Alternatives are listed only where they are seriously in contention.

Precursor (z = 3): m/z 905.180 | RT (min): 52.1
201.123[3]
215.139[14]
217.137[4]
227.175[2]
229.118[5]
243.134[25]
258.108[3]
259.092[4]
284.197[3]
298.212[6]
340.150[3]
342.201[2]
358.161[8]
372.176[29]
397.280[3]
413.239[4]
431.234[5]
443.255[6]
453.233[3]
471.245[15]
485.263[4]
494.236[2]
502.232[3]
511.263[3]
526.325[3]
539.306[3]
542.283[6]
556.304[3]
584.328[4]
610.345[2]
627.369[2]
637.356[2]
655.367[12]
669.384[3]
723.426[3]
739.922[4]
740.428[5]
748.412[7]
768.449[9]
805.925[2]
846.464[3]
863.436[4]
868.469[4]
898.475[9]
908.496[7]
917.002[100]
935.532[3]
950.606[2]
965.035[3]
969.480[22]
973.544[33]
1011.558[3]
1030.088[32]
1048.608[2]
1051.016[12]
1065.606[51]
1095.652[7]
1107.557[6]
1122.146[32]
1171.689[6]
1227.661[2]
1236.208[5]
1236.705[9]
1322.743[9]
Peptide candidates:
1. LEEVIALLPGAERPTILPLAGEQQR	very high, 99%
Molecular formula: C121H205N33O37
Calculated mass: 2712.5174 Da
Explained intensity: 81%
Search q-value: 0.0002
Residues the ladder does not order: L1-E2, G10-E12, P14-I16, P18-E22, Q23-R25
Peak annotations: int EV-CO at 201.123, a2 at 215.139, int LL at 227.175, int EV at 229.118, b2 at 243.134, int EQ at 258.108, int EE at 259.092, int VIA at 284.197, int IAL at 298.212, int EEV-H2O at 340.150, int EVI at 342.201, int EEV at 358.161, b3 at 372.176, int VIAL at 397.280, int EVIA at 413.239, y3 at 431.234, b4-H2O at 453.233, b4 at 471.245, int PGAER at 511.263, b5 at 584.328, a6 at 627.369, b6-H2O at 637.356, b6 at 655.367, y13^2 at 739.922, y13^2+i at 740.428, b7 at 768.449, y16^2 at 868.469, y8 at 898.475, y17-NH3^2 at 908.496, y17^2 at 917.002, y18-NH3^2 at 965.035, y18^2 at 973.544, y9 at 1011.558, y19^2 at 1030.088, y20^2 at 1065.606, y21^2 at 1122.146, y22^2 at 1171.689, y23^2 at 1236.208, y23^2+i at 1236.705, y12 at 1322.743

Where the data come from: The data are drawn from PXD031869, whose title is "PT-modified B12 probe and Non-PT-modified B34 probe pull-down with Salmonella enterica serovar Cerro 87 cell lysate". The sample derives from Salmonella enterica subsp. enterica serovar Cerro. The sample: strain: Cerro 87; material: cell lysate pull-down; medium: LB; treatment: PT-modified DNA probe B12 pull-down. Proteolysis was carried out with trypsin. Recorded on Q Exactive.